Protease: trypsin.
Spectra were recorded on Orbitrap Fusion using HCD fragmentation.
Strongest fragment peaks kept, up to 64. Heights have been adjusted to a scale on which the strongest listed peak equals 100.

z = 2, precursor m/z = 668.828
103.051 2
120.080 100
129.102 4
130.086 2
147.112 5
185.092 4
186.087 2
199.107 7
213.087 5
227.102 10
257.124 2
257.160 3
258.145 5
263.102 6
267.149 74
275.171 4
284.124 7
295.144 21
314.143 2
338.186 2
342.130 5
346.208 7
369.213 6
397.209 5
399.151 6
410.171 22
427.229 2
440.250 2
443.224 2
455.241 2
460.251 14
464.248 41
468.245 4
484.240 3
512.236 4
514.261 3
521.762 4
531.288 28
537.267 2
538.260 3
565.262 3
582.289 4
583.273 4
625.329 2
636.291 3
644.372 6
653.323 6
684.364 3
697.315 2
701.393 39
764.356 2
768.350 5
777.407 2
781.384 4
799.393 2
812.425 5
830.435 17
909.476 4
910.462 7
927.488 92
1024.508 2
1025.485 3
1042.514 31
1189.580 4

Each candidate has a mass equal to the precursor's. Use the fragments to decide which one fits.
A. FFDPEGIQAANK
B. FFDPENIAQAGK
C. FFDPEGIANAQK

Best fit: C
Matches (b and y ions) = 12 for A, 11 for B and 15 for C.

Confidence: almost certain, 99%
Assignments: imm. F = 120.080, y(1)-18 = 129.102, y(1)-17 = 130.086, y(1) = 147.112, internal-DP-28 = 185.092, internal-AN = 186.087, internal-PE-28 = 199.107, internal-DP = 213.087, internal-PE = 227.102, internal-ANA = 257.124, y(2)-18 = 257.160, y(2)-17 = 258.145, internal-FD = 263.102, a(2) = 267.149, y(2) = 275.171, internal-PEG = 284.124, b(2) = 295.144, internal-NAQ = 314.143, internal-DPE = 342.130, y(3) = 346.208, internal-PEGI = 397.209, internal-DPEG = 399.151, b(3) = 410.171, y(4)-17 = 443.224, y(9)-18^2 = 455.241, y(4) = 460.251, y(9)^2 = 464.248, internal-PEGIA = 468.245, y(5)-17 = 514.261, y(10)^2 = 521.762, y(5) = 531.288, internal-PEGIAN = 582.289, y(6) = 644.372, y(7)-17 = 684.364, y(7) = 701.393, y(8)-18 = 812.425, y(8) = 830.435, y(9)-18 = 909.476, y(9)-17 = 910.462, y(9) = 927.488, y(10)-18 = 1024.508, y(10)-17 = 1025.485, y(10) = 1042.514, y(11) = 1189.580